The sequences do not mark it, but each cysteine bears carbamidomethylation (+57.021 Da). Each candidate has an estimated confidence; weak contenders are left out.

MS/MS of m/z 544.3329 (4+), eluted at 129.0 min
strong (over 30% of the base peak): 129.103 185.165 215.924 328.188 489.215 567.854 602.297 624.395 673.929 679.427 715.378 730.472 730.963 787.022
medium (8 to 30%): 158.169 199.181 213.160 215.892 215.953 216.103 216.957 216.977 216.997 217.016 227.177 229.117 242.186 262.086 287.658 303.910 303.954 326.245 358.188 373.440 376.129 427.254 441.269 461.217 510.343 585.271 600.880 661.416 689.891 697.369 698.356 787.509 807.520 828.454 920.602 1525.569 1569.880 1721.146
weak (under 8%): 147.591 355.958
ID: TCNLILIVLDVLKPLGHKK
Conf.: 0.99
Mods: only the fixed ones
Elemental formula: C100H176N26O25S
Monoisotopic mass: 2173.3021 Da
Matched intensity: 70%
Cleavages seen: 12 of 18
Species: Mus musculus
Residues the ladder does not order: T1-C2, P14-K19
Matched peaks: 673.929 [y(12)^2+], 624.395 [y(11)^2+], 489.215 [b(4)], 679.427 [y(6)], 567.854 [y(10)^2+], 730.472 [y(13)^2+], 787.022 [y(14)^2+], 602.297 [b(5)], 715.378 [b(6)], 185.165 [internal IV-CO], 328.188 [internal VLD], 129.103 [y(1)-H2O], 807.520 [y(7)], 199.181 [internal LI-CO], 213.160 [internal IV], 461.217 [a(4)], 698.356 [b(6)-NH3], 585.271 [b(5)-NH3], 697.369 [b(6)-H2O], 376.129 [b(3)], 510.343 [y(9)^2+], 828.454 [b(7)], 920.602 [y(8)], 262.086 [b(2)], 441.269 [internal IVLD], 227.177 [internal LI], 427.254 [internal VLDV], 326.245 [internal LIV], 229.117 [internal LD], 242.186 [internal LK]

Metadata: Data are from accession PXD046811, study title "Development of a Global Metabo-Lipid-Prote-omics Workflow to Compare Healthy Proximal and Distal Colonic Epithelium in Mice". The sample analysed here came from Mus musculus. Experimental condition: genotype: wild type; health: healthy. The protease here was trypsin. Acquisition: HCD on Q Exactive HF-X.